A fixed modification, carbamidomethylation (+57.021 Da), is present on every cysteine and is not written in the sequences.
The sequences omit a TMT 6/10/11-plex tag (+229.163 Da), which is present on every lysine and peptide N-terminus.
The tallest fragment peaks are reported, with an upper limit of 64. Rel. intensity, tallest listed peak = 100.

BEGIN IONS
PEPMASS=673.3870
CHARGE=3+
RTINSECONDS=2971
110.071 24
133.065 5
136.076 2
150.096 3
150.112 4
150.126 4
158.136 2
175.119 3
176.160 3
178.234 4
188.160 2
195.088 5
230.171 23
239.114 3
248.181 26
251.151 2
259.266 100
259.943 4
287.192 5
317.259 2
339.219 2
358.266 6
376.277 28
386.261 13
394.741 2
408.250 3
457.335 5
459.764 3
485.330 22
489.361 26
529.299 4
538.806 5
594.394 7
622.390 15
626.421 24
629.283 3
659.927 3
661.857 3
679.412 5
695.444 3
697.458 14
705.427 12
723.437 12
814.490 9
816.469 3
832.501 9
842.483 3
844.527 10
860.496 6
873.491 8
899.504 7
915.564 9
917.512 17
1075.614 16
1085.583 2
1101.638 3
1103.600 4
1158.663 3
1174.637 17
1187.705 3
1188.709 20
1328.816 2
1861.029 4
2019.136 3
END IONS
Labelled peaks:
imm(H)	110.071
HG internal	195.088
cleaved tag	230.171
HT internal	239.114
HL internal	251.151
b1	287.192
a2	358.266
y1	376.277
b2	386.261
a3	457.335
b3	485.330
y2	489.361
a4	594.394
b4	622.390
y3	626.421
a5	695.444
y4	697.458
b5-H2O	705.427
b5	723.437
a6	832.501
b6-H2O	842.483
y5	844.527
b6	860.496
b7-H2O	899.504
y6	915.564
b7	917.512
b8-H2O	1085.583
y7	1101.638
b8	1103.600
y8	1158.663
b9	1174.637
Peptide: GVVHTHGWAFAHLK (0.99)
Calculated mass: 2017.1416 Da; Bond coverage: 13 of 13; Organism: Bacillus subtilis; Neutral mass: 2017.139 Da; Order not fixed by the main ion series: none

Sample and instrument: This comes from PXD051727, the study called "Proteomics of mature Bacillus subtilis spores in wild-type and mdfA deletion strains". Sample: Bacillus subtilis PY79. The sample: strain: PY79; material: mature spores; extract: high pH reversed-phase peptide fraction; fraction: 8. Proteins were proteolysed with trypsin. Tandem mass spectra were obtained on Orbitrap Fusion.